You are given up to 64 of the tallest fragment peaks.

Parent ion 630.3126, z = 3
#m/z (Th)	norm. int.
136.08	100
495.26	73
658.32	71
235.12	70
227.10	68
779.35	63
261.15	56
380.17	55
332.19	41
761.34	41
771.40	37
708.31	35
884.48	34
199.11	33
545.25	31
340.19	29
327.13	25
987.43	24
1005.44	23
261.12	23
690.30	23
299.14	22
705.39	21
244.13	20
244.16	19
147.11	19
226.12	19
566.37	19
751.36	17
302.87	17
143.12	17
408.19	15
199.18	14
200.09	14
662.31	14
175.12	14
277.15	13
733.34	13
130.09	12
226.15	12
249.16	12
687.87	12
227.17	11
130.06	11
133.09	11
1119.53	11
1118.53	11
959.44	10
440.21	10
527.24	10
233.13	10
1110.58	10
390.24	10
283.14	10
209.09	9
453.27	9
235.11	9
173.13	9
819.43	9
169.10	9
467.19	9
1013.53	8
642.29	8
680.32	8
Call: HPYFYAPELLYYANK
Conf.: firm
Formula: C94H125N19O23; Theoretical neutral mass: 1887.9196 Da; Protein's organism: Bos taurus; Neutral mass: 1887.916 Da
Peak labels: 147.11 y1, 261.15 y2, 332.19 y3, 495.26 y4, 658.32 y5, 771.40 y6, 884.48 y7, 1013.53 y8, 1110.58 y9, 235.12 b2, 545.25 b4, 708.31 b5, 779.35 b6, 1005.44 b8, 1118.53 b9, 130.09 y1-NH3, 244.13 y2-NH3, 380.17 b3-H2O, 527.24 b4-H2O, 690.30 b5-H2O, 761.34 b6-H2O, 987.43 b8-H2O, 680.32 a5, 751.36 a6, 169.10 int(AP), 199.11 int(PE-CO), 199.18 int(LL-CO), 209.09 int(PE-H2O), 227.10 int(PE), 227.17 int(LL), 233.13 int(PY-CO), 235.11 int(YA), 249.16 int(LY-CO), 261.12 int(PY), 277.15 int(LY), 299.14 int(YY-CO), 327.13 int(YY), 340.19 int(PEL), 390.24 int(LLY), 408.19 int(PYF), 440.21 int(LYY), 453.27 int(PELL), 642.29 int(PYFYA), 136.08 Y immonium, 1119.53 b9 13C

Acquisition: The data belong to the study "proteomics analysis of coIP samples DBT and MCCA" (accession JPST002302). The sample under study is from Mus musculus. The sample: treatment: anti-DBT antibody pull-down. The digest was prepared with trypsin. Spectra from Q Exactive, fragmentation method HCD.